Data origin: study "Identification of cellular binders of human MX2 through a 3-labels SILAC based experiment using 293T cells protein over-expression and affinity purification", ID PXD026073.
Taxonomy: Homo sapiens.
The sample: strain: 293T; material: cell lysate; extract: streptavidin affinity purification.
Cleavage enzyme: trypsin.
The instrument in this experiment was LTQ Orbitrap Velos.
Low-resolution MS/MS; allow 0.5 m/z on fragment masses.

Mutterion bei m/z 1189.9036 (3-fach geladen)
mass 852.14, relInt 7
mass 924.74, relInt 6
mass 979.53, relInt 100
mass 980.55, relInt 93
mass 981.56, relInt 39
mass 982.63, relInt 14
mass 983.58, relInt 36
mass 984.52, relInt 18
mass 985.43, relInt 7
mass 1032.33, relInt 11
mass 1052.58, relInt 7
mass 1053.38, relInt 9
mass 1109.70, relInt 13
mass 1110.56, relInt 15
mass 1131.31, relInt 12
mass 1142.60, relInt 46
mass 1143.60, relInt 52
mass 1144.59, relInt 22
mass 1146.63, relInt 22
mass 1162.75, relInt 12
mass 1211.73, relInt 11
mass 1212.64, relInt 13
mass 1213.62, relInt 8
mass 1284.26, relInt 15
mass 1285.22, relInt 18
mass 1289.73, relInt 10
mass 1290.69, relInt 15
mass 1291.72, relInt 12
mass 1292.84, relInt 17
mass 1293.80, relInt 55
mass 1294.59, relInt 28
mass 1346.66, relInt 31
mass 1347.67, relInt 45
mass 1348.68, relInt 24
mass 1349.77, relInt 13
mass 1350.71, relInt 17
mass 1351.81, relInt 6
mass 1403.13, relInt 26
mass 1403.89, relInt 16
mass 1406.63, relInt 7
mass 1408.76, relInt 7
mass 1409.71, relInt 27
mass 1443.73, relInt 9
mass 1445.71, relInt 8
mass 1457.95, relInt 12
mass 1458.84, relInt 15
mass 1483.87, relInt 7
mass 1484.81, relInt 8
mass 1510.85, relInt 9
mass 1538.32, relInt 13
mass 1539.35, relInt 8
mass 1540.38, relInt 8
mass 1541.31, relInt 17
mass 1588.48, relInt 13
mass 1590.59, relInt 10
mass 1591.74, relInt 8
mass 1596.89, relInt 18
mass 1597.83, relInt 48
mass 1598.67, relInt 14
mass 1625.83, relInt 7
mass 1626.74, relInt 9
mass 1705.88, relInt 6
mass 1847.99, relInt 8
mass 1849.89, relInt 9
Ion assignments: 1293.80 -> y12; 983.58 -> y10; 1146.63 -> y11; 1596.89 -> b28^2; 1292.84 -> y24^2; 1350.71 -> y13; 1110.56 -> y20-18^2; 1109.70 -> b19^2; 1211.73 -> b21^2; 1590.59 -> b14; 1443.73 -> b13; 1540.38 -> b27^2; 1591.74 -> b14 13C; 1483.87 -> b26^2; 1351.81 -> y13 13C
Possible identities:
* LYDVC(+57.02)PHVSDSGLFFDDSYGFYPGQVLIGPAK(+4.03) (90%)
Modifications: carbamidomethylation on C5 and a SILAC label on K32
Monoisotopic mass: 3566.7006 Da
Intensity explained: 21%
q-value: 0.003
Protein: (E3-independent) E2 ubiquitin-conjugating enzyme (UBE2O, Q9C0C9)
Neutral mass: 3566.689 Da